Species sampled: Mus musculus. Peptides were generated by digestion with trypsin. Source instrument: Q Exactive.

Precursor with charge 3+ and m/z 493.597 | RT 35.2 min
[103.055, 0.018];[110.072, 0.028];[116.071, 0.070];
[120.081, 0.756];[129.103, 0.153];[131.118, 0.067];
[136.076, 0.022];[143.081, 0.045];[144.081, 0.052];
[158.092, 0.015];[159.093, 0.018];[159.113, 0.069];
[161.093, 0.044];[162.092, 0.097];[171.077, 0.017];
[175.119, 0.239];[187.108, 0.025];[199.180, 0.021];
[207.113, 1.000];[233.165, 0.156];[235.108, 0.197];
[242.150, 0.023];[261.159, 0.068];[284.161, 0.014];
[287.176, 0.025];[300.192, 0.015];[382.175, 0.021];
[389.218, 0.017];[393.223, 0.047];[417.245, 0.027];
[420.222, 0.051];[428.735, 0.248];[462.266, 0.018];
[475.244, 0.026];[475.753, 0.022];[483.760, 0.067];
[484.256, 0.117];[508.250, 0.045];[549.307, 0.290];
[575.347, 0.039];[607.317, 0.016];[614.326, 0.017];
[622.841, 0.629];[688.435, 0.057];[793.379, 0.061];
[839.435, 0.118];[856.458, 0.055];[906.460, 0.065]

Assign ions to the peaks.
[(120.081, "immonium F"), (158.092, "y1-NH3"), (175.119, "y1"), (207.113, "a2"), (233.165, "internal FL-CO"), (235.108, "b2"), (242.150, "internal LQ"), (261.159, "internal FL"), (287.176, "y4 2+"), (382.175, "b3"), (389.218, "internal FLQ"), (417.245, "y3"), (420.222, "y7-NH3 2+"), (428.735, "y7 2+"), (483.760, "y8-H2O 2+"), (484.256, "y8-NH3 2+"), (549.307, "y9 2+"), (614.326, "y10-NH3 2+"), (622.841, "y10 2+"), (839.435, "y7-NH3"), (856.458, "y7")]

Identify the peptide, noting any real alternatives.
  SFFLQPGERLER (99%)